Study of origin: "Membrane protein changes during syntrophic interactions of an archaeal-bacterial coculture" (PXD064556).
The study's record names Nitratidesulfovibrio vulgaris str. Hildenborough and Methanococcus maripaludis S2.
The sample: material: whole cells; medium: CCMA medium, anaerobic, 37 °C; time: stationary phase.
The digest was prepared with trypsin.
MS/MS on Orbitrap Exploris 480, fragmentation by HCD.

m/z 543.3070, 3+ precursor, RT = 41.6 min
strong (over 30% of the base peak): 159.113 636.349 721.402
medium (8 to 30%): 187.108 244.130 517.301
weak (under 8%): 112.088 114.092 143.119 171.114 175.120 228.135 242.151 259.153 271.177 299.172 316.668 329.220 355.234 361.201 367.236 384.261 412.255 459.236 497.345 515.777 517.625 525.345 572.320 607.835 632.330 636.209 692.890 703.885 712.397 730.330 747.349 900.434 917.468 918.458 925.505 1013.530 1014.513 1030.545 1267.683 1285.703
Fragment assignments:
721.402,y13 2+
159.113,a2
636.349,y11 2+
187.108,b2
244.130,b3
517.301,y3
692.890,y12 2+
572.320,y9 2+
900.434,y7-NH3
515.777,y8 2+
632.330,y4
175.120,y1
459.236,y7 2+
299.172,internal-GLGA
607.835,y10 2+
143.119,internal-GL-CO
242.151,internal-LGA
917.468,y7
712.397,y13-H2O 2+
228.135,internal-GLG
316.668,y4 2+
355.234,internal-LGAL
259.153,y3 2+
747.349,y5
171.114,internal-GL
1030.545,y8
112.088,immonium R-NH3
730.330,y5-NH3
Possible sequences:
* SVGLGALLGLDDWRR | high, 99%
PTMs: none; Calculated mass: 1626.8842 Da; Protein match: ThiH protein (thiH, Q72AA4); Protein positions: 218-232; Protein's organism: Nitratidesulfovibrio vulgaris; Precursor neutral mass: 1626.899 Da